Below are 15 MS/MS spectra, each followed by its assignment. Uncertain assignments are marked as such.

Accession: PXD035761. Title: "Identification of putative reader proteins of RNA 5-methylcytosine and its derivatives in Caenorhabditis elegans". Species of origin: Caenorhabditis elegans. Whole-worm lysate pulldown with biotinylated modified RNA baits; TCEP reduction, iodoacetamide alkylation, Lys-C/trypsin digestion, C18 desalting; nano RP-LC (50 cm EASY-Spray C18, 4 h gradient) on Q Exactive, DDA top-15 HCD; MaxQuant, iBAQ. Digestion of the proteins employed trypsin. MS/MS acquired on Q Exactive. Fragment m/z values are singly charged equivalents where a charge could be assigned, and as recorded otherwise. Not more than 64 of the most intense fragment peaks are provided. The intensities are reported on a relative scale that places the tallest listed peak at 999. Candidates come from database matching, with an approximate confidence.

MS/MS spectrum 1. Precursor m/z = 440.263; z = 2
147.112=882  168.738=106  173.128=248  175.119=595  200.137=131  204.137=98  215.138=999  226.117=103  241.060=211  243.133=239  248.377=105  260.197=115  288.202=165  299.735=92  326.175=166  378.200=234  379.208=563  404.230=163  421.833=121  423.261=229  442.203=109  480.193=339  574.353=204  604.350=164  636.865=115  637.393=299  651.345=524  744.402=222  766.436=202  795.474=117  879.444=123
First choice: IETIYLK [0.80]
Labelled peaks: a2 215.138 | y1 147.112 | y5 637.393 | b2 243.133 | int(TIY) 378.200 | y3 423.261 | y6 766.436 | b3-18 326.175 | y2 260.197

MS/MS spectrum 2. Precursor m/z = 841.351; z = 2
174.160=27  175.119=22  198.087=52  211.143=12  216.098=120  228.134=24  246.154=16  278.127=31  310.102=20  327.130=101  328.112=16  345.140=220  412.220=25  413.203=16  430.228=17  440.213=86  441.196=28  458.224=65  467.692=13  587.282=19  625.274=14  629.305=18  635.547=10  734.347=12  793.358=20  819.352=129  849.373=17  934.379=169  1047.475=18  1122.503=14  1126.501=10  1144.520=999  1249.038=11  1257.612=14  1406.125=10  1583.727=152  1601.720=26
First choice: unidentified

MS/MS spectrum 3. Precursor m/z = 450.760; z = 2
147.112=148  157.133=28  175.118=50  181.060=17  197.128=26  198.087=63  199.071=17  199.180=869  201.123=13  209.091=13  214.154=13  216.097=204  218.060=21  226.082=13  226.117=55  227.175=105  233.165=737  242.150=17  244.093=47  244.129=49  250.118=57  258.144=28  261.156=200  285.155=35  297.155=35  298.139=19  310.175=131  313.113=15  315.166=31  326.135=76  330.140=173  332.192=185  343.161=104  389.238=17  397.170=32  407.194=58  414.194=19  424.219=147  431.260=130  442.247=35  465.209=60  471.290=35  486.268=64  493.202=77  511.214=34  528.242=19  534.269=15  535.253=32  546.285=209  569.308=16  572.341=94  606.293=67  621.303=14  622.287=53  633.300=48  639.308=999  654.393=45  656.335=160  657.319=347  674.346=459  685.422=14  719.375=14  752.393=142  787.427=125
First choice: LIQDVANK [0.99]
Mods: none | Intensity explained: 49%
Labelled peaks: a2 199.180 | y6 674.346 | y6-17 657.319 | y5 546.285 | int(QD-28) 216.097 | y2 261.156 | y3 332.192 | y6-18 656.335 | y1 147.112 | y4 431.260 | y7 787.427 | b2 227.175 | int(QDV) 343.161 | y2-17 244.129 | int(QD) 244.093 | int(VAN) 285.155 | precursor-17^2 442.247 | y3-17 315.166 | int(QDVA) 414.194 | int(IQ) 242.150 | int(IQ-28) 214.154

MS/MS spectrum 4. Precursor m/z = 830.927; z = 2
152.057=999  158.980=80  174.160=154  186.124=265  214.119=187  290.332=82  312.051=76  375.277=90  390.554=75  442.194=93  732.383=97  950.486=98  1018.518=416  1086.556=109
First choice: NVTTNLTNASEDILR [0.60]
Labelled peaks: y9 1018.518 | a2 186.124 | b2 214.119 | y6 732.383

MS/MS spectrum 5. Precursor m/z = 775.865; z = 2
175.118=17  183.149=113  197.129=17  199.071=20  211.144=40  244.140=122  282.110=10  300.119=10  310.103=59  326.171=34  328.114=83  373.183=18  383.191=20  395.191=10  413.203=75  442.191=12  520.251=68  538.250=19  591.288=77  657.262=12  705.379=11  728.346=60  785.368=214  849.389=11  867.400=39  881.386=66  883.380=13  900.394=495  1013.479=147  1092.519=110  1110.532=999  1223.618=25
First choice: no reliable match

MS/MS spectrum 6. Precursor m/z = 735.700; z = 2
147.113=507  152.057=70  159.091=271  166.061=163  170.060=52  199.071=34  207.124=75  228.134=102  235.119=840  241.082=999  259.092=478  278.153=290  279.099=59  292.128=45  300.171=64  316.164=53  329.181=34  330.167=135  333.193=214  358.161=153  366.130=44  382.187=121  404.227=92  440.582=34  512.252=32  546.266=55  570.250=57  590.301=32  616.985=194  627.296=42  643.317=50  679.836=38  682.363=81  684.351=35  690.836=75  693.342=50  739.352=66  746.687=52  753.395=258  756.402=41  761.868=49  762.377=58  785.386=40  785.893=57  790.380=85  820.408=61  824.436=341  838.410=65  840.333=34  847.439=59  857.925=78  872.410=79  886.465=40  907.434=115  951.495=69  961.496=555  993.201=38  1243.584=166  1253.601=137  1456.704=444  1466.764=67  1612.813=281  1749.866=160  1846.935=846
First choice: unknown

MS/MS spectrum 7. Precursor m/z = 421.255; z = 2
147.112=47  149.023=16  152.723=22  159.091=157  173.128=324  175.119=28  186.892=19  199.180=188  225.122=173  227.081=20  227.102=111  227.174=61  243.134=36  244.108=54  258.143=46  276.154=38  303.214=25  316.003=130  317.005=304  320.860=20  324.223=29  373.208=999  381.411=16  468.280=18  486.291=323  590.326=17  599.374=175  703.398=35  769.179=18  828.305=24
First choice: [Acetyl]-SLIIPEK [0.95]
Mods: acetylation on the N-terminus | Intensity explained: 64%
Labelled peaks: y3 373.208 | y4 486.291 | int(LI-28) 199.180 | y5 599.374 | b2-18 225.122 | int(PE) 227.102 | int(LI) 227.174 | y1 147.112 | y2-18 258.143 | y2 276.154 | b2 243.134 | y4-18 468.280

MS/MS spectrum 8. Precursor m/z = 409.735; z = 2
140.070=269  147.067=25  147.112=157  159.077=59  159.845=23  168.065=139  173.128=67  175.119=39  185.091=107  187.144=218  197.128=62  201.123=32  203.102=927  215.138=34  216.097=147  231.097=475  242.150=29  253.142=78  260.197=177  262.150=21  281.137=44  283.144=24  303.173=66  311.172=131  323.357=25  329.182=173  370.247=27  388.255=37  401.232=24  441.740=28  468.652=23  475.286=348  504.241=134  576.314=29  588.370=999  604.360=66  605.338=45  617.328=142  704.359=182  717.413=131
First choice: TELSQIK [0.98]
Mods: none | Intensity explained: 67%
Labelled peaks: y5 588.370 | a2 203.102 | b2 231.097 | y4 475.286 | y2 260.197 | int(LSQ) 329.182 | y1 147.112 | int(SQ) 216.097 | int(LSQ-18) 311.172 | y6 717.413 | int(LS-28) 173.128 | y3 388.255 | int(LS) 201.123 | int(QI) 242.150 | y3-18 370.247

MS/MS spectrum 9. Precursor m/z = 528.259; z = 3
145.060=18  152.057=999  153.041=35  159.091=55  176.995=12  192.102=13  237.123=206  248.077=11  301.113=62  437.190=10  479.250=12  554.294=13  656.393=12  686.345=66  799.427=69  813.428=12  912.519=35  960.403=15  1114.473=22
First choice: unassigned

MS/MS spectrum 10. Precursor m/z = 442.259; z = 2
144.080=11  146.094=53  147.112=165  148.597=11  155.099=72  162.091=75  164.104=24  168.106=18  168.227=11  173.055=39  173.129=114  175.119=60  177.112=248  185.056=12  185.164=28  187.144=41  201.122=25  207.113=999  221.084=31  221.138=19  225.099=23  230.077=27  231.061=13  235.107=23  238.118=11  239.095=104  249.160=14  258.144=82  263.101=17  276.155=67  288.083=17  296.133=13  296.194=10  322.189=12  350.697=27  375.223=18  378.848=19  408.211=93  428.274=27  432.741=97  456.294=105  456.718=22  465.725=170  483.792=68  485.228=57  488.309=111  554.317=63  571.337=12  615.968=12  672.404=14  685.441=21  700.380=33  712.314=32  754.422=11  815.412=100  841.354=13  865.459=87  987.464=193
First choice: unidentified

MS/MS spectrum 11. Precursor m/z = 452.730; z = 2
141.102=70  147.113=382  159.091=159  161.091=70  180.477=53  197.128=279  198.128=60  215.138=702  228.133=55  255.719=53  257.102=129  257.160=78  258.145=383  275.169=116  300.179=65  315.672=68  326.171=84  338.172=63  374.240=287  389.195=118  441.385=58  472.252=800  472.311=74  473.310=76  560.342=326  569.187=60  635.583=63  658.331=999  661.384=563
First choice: not identified

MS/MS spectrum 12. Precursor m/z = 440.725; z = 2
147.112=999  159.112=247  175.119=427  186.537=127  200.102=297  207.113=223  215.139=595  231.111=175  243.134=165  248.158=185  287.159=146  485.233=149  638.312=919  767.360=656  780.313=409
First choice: LENEFTK [0.55] / IEAQYEK [0.20] / IENEFTK [0.05]
Labelled peaks under the best match: y1 147.112 | y5 638.312 | y6 767.360 | a2 215.139 | y2 248.158 | b2 243.134

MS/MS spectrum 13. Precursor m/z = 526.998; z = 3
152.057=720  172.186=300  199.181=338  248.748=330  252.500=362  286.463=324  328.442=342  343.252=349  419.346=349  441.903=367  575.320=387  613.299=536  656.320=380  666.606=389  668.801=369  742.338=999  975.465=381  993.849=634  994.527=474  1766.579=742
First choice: no confident match

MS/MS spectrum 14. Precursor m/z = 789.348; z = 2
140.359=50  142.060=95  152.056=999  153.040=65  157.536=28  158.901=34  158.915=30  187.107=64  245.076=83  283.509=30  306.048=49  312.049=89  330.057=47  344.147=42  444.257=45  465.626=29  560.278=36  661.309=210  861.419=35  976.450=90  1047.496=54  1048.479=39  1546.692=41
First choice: unassigned

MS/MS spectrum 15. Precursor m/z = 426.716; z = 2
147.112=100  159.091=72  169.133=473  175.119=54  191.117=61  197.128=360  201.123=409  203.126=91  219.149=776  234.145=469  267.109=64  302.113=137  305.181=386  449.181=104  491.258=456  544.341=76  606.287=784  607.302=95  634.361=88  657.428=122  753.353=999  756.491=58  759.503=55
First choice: VFDWASK [0.99]
Mods: none | Intensity explained: 68%
Labelled peaks: y6 753.353 | y5 606.287 | a2 219.149 | y2 234.145 | y4 491.258 | y3 305.181 | int(DW) 302.113 | int(FDW) 449.181 | y1 147.112 | immonium W 159.091